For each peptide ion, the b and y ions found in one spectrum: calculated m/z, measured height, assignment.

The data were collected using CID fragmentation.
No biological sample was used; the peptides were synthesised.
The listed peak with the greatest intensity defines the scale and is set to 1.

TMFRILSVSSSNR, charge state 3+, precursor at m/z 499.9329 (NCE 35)
145.0846 0.001 "y2^2"
175.1190 0.043 "y1"
232.1166 0.015 "y4^2"
233.0954 0.167 "b2"
268.6361 0.008 "b4^2"
275.6326 0.132 "y5^2"
289.1619 0.050 "y2"
325.1668 0.131 "y6^2"
325.1782 0.131 "b5^2"
368.6828 0.127 "y7^2"
376.1939 0.255 "y3"
380.1638 0.017 "b3"
381.7202 0.347 "b6^2"
425.2249 0.136 "y8^2"
425.2362 0.136 "b7^2"
463.2259 0.556 "y4"
474.7704 0.354 "b8^2"
481.7669 0.554 "y9^2"
518.2864 0.256 "b9^2"
536.2650 0.323 "b4"
550.2579 1.000 "y5"
559.8174 0.071 "y10^2"
561.8024 0.128 "b10^2"
605.3184 0.032 "b11^2"
633.3517 0.898 "y11^2"
649.3264 0.206 "y6"
649.3490 0.206 "b5"
662.3399 0.031 "b12^2"
698.8719 0.033 "y12^2"
736.3584 0.312 "y7"
762.4331 0.151 "b6"
849.4424 0.144 "y8"
849.4651 0.144 "b7"
948.5335 0.126 "b8"
962.5266 0.002 "y9"
1035.5656 0.006 "b9"
1122.5975 0.001 "b10"
1209.6296 0.001 "b11"

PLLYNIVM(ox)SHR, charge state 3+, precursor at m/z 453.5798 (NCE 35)
156.5926 0.004 "y2^2"
175.1190 0.026 "y1"
200.1086 0.013 "y3^2"
211.1441 0.121 "b2"
273.6263 0.045 "y4^2"
312.1779 0.025 "y2"
323.1605 0.121 "y5^2"
324.2282 0.042 "b3"
379.7025 0.038 "y6^2"
399.2099 0.150 "y3"
436.7240 0.064 "y7^2"
487.2915 0.034 "b4"
518.2557 0.201 "y8^2"
546.2453 0.569 "y4"
574.7977 1.000 "y9^2"
592.8102 0.020 "b10^2"
601.3344 0.232 "b5"
631.3397 0.298 "y10^2"
645.3137 0.207 "y5"
714.4185 0.354 "b6"
758.3978 0.014 "y6"
813.4869 0.030 "b7"
872.4407 0.015 "y7"
960.5223 0.003 "b8"
1035.5040 0.005 "y8"
1047.5543 0.001 "b9"

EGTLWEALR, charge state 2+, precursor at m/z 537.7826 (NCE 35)
175.1190 0.090 "y1"
187.0713 0.019 "b2"
288.1190 0.183 "b3"
288.2030 0.183 "y2"
337.6847 0.110 "y5^2"
359.2401 0.301 "y3"
394.2267 0.042 "y6^2"
401.2031 0.048 "b4"
444.7505 0.033 "y7^2"
473.2613 0.009 "y8^2"
488.2827 1.000 "y4"
587.2824 0.049 "b5"
674.3621 0.840 "y5"
716.3250 0.043 "b6"
787.3621 0.110 "b7"
787.4461 0.110 "y6"
888.4938 0.022 "y7"
900.4462 0.035 "b8"
945.5153 0.003 "y8"

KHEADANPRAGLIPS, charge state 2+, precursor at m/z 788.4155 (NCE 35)
266.1612 0.028 "b2"
316.1867 0.009 "y3"
357.2189 0.001 "y7^2"
383.6776 0.001 "b7^2"
395.2037 0.017 "b3"
429.2708 0.001 "y4"
432.2039 0.001 "b8^2"
466.2408 0.014 "b4"
486.2922 0.001 "y5"
498.2853 0.002 "y10^2"
510.2545 0.009 "b9^2"
545.7731 0.006 "b10^2"
555.7988 0.001 "y11^2"
557.3293 0.006 "y6"
574.2838 0.006 "b11^2"
581.2678 0.099 "b5"
591.3173 0.005 "y12^2"
630.8258 0.144 "b12^2"
652.3049 0.034 "b6"
655.8386 0.009 "y13^2"
687.3679 1.000 "b13^2"
713.4304 0.020 "y7"
724.3680 0.973 "y14^2"
735.8942 0.108 "b14^2"
766.3478 0.143 "b7"
810.4832 0.213 "y8"
863.4006 0.007 "b8"
924.5261 0.082 "y9"
995.5632 0.262 "y10"
1019.5017 0.015 "b9"
1090.5388 0.015 "b10"
1110.5902 0.085 "y11"
1147.5603 0.005 "b11"
1181.6273 0.195 "y12"
1260.6444 0.028 "b12"
1310.6699 0.211 "y13"
1373.7284 0.122 "b13"
1447.7288 0.021 "y14"

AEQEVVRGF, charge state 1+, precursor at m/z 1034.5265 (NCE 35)
329.1456 0.020 "b3"
379.2088 0.015 "y3"
458.1881 0.094 "b4"
478.2773 0.073 "y4"
557.2566 0.131 "b5"
577.3456 0.230 "y5"
656.3250 0.113 "b6"
706.3882 0.039 "y6"
812.4261 0.593 "b7"
834.4468 1.000 "y7"
869.4476 0.109 "b8"
963.4894 0.020 "y8"

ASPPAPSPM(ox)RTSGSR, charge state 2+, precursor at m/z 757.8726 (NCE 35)
256.1292 0.023 "b3"
262.1510 0.016 "y2"
319.1725 0.021 "y3"
353.1819 0.018 "b4"
406.2045 0.071 "y4"
424.2191 0.069 "b5"
454.2244 0.009 "y8^2"
504.7502 0.002 "b10^2"
507.2521 0.086 "y5"
521.2719 0.009 "b6"
555.2740 0.021 "b11^2"
581.7853 0.034 "y11^2"
608.3038 0.023 "b7"
627.3008 0.035 "b13^2"
630.3117 0.118 "y12^2"
663.3533 0.086 "y6"
670.8168 1.000 "b14^2"
678.8381 0.832 "y13^2"
705.3566 0.196 "b8"
722.3541 0.116 "y14^2"
810.3887 0.017 "y7"
852.3920 0.014 "b9"
907.4414 0.049 "y8"
994.4734 0.066 "y9"
1008.4931 0.047 "b10"
1091.5262 0.044 "y10"
1109.5408 0.039 "b11"
1162.5634 0.004 "y11"
1196.5729 0.030 "b12"
1253.5942 0.004 "b13"
1259.6161 0.016 "y12"
1340.6263 0.131 "b14"

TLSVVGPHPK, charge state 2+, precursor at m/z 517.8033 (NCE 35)
147.1128 0.002 "y1"
215.1390 0.218 "b2"
244.1656 0.166 "y2"
268.1530 0.010 "y5^2"
302.1711 0.075 "b3"
317.6872 0.028 "y6^2"
367.2214 0.009 "y7^2"
381.2245 0.031 "y3"
396.2242 0.002 "b8^2"
401.2395 0.110 "b4"
410.7374 0.490 "y8^2"
444.7505 0.014 "b9^2"
467.2794 0.077 "y9^2"
478.2773 0.202 "y4"
500.3079 0.121 "b5"
535.2987 0.682 "y5"
557.3293 0.014 "b6"
634.3671 0.703 "y6"
733.4355 0.200 "y7"
791.4410 0.264 "b8"
820.4676 1.000 "y8"
888.4938 0.014 "b9"
933.5516 0.003 "y9"

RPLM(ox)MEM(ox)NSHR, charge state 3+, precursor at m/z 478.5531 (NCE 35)
156.5926 0.041 "y2^2"
175.1190 0.314 "y1"
184.1263 0.014 "b3^2"
200.1086 0.026 "y3^2"
254.1611 0.166 "b2"
257.1300 0.072 "y4^2"
257.6440 0.072 "b4^2"
312.1779 0.189 "y2"
323.1642 0.055 "b5^2"
330.6477 0.255 "y5^2"
367.2452 0.188 "b3"
387.6855 0.104 "b6^2"
399.2099 0.191 "y3"
461.2032 1.000 "b7^2"
513.2528 0.332 "y4"
514.2806 0.395 "b4"
518.2247 0.095 "b8^2"
534.2070 0.078 "y8^2"
561.7407 0.115 "b9^2"
590.7490 0.092 "y9^2"
639.2754 0.147 "y10^2"
645.3211 0.284 "b5"
660.2882 0.429 "y5"
774.3637 0.159 "b6"
789.3308 0.054 "y6"
920.3713 0.035 "y7"
921.3991 0.041 "b7"
1035.4420 0.011 "b8"
1122.4740 0.013 "b9"